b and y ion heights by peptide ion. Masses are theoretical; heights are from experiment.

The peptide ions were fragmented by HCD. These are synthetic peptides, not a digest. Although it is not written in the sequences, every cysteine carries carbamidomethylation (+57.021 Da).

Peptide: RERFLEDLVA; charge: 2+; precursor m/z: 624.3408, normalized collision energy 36
BEGIN PEAKS
189.123/3 <y2>
286.151/2 <b2>
302.207/1 <y3>
351.706/1 <b5^2+>
416.227/7 <b6^2+>
442.252/1 <b3>
473.741/100 <b7^2+>
530.283/14 <b8^2+>
579.817/6 <b9^2+>
589.320/5 <b4>
702.405/1 <b5>
806.429/1 <y7>
831.447/1 <b6>
946.474/1 <b7>
962.531/1 <y8>
1059.558/1 <b8>
1091.573/1 <y9>
END PEAKS

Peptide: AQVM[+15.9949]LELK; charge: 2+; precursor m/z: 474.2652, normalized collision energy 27
BEGIN PEAKS
147.113/9 <y1>
200.103/71 <b2>
260.197/19 <y2>
299.171/7 <b3>
325.183/1 <y5^2+>
374.717/6 <y6^2+>
389.239/7 <y3>
438.747/6 <y7^2+>
446.207/3 <b4>
502.324/13 <y4>
559.291/1 <b5>
649.359/32 <y5>
688.333/2 <b6>
748.427/100 <y6>
801.417/1 <b7>
876.486/2 <y7>
END PEAKS

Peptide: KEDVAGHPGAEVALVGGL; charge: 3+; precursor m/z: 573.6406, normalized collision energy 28
BEGIN PEAKS
132.102/36 <y1>
189.123/24 <y2>
246.145/24 <y3>
345.213/8 <y4>
458.297/3 <y5>
546.259/8 <b11^2+>
595.794/18 <b12^2+>
631.312/100 <b13^2+>
687.854/98 <b14^2+>
737.388/44 <b15^2+>
765.899/15 <b16^2+>
794.410/17 <b17^2+>
END PEAKS

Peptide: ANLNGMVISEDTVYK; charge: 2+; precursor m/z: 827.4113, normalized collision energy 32
BEGIN PEAKS
147.113/10 <y1>
186.087/100 <b2>
299.171/22 <b3>
310.176/34 <y2>
409.245/9 <y3>
413.214/3 <b4>
470.236/11 <b5>
510.292/21 <y4>
601.276/7 <b6>
625.319/13 <y5>
700.345/5 <b7>
754.362/13 <y6>
813.429/1 <b8>
841.394/71 <y7>
954.478/89 <y8>
1053.546/66 <y9>
1184.587/15 <y10>
1241.608/38 <y11>
1355.651/30 <y12>
1468.735/4 <y13>
END PEAKS

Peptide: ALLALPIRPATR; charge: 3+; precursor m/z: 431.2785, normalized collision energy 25
BEGIN PEAKS
175.119/1 <y1>
185.128/12 <b2>
276.167/1 <y2>
298.213/3 <b3>
300.682/1 <y5^2+>
357.224/1 <y6^2+>
369.250/1 <b4>
405.751/11 <y7^2+>
444.257/1 <y4>
462.293/11 <y8^2+>
482.334/1 <b5>
497.811/46 <y9^2+>
554.353/100 <y10^2+>
610.896/3 <y11^2+>
810.494/1 <y7>
END PEAKS

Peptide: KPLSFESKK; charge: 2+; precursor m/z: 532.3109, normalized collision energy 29
BEGIN PEAKS
147.113/35 <y1>
226.155/15 <b2>
362.240/5 <y3>
459.258/5 <b8^2+>
468.263/41 <y8^2+>
702.382/15 <b6>
725.383/25 <y6>
789.414/19 <b7>
838.467/20 <y7>
917.509/26 <b8>
935.520/100 <y8>
END PEAKS

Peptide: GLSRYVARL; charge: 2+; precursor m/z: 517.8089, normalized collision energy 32
BEGIN PEAKS
132.102/14 <y1>
171.113/31 <b2>
258.145/7 <b3>
288.203/6 <y2>
338.692/1 <b6^2+>
359.240/20 <y3>
389.240/5 <y6^2+>
414.246/20 <b4>
432.756/11 <y7^2+>
452.262/100 <b8^2+>
458.309/27 <y4>
577.309/11 <b5>
621.372/61 <y5>
676.378/33 <b6>
747.415/43 <b7>
END PEAKS

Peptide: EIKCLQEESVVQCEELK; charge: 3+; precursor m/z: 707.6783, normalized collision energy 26
BEGIN PEAKS
147.113/17 <y1>
243.134/4 <b2>
260.197/5 <y2>
371.229/4 <b3>
453.223/20 <y7^2+>
515.747/5 <b8^2+>
518.282/6 <y4>
559.263/12 <b9^2+>
644.344/5 <b5>
658.332/4 <b11^2+>
678.313/32 <y5>
772.402/10 <b6>
806.371/71 <y6>
901.445/4 <b7>
905.440/100 <y7>
939.950/11 <y15^2+>
1004.508/18 <y8>
1030.487/4 <b8>
1091.540/26 <y9>
1117.519/5 <b9>
1216.588/9 <b10>
1220.583/5 <y10>
1315.656/4 <b11>
END PEAKS